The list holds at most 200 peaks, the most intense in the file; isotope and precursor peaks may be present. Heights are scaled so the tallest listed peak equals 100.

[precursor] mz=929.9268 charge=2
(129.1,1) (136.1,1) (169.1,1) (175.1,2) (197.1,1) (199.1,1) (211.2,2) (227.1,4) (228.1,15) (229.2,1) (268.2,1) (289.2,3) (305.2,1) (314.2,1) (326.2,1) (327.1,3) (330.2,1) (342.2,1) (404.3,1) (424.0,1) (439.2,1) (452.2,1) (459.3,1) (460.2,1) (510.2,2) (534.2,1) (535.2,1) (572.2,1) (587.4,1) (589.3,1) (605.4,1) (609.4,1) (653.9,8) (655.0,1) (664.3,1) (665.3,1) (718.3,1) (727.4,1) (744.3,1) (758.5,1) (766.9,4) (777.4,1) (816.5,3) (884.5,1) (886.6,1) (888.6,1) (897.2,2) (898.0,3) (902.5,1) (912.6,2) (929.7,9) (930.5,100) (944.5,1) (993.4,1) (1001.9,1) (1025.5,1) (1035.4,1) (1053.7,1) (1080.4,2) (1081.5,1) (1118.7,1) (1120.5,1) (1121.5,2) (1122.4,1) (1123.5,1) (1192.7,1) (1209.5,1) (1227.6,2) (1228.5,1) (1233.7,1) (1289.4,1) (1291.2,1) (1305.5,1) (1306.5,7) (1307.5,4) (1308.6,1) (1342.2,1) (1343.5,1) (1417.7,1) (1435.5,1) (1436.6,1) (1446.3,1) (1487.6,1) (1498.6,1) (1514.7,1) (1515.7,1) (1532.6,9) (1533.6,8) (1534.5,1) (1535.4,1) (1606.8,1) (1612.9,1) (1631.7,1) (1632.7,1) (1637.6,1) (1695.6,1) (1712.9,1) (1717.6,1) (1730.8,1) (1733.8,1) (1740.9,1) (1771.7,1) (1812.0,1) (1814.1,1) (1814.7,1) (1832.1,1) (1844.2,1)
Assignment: VQVPEPESSELEMDNR (high)
PTMs: none; Monoisotopic mass: 1857.8415 Da; Error: -1.3 ppm; Intensity explained: 32%; Precursor neutral mass: 1857.839 Da; Stretches of unproven order: V1-Q2, S9-E10, E12-M13
Peak labels:
175.1,y1
211.2,b2-17
228.1,b2
289.2,y2
327.1,b3
404.3,y3
605.4,y10^2
653.9,y11^2
664.3,y5
665.3,y5 iso1
718.3,y12^2
766.9,y13^2
777.4,y6
816.5,y14^2
993.4,y8
1080.4,y9
1081.5,y9 iso1
1209.5,y10
1306.5,y11
1435.5,y12
1436.6,y12 iso1
1515.7,y13-17
1532.6,y13
1533.6,y13 iso1
1631.7,y14
1632.7,y14 iso1

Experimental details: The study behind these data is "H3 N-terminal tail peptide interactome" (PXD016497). Origin (species): Xenopus laevis. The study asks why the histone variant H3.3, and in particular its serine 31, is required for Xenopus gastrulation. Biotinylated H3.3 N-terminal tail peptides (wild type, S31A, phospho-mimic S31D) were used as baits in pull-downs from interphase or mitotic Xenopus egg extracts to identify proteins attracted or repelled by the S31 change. The sample: material: egg extract; extract: biotinylated H3.3 N-terminal tail peptide pull-down, streptavidin beads. Protein digestion was performed with trypsin. Instrument: Orbitrap Fusion (fragmentation by HCD). The fragment scans are low resolution (about ±0.5 m/z).